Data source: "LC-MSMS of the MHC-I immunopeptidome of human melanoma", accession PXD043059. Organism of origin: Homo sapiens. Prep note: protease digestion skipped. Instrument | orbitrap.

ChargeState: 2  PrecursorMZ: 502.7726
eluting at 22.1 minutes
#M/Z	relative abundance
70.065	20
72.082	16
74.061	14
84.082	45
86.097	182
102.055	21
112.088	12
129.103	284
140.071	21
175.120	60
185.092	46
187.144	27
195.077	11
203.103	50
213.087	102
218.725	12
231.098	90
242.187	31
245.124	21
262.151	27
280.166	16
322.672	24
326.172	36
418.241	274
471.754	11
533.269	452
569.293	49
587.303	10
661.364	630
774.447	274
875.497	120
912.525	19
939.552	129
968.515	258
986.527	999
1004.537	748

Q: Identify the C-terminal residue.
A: Arginine (R)

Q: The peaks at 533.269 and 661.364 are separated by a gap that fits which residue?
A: The residue mass of lysine (K) is 128.095, which matches the gap of 128.095.

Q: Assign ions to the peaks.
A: 175.12 is y1 +R | 262.15 is y2 +S | 418.24 is y4 +GV | 533.27 is y5 +D | 661.36 is y6 +K | 774.45 is y7 +I | 875.50 is y8 +T | 231.10 is b2 +ET | 587.30 is b5 +IKD | 245.12 is y2-NH3 | 213.09 is b2-H2O | 326.17 is b3-H2O | 569.29 is b5-H2O | 102.06 is a1 | 203.10 is a2 | 1004.54 is parent | 242.19 is IK internal | 72.08 is immonium V | 74.06 is immonium T | 84.08 is immonium K-NH3 | 86.10 is immonium L/I | 112.09 is immonium R-NH3

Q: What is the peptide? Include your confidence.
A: ETIKDGVSR
Assignment confidence: very strong

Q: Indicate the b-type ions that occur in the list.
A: b2 and b5.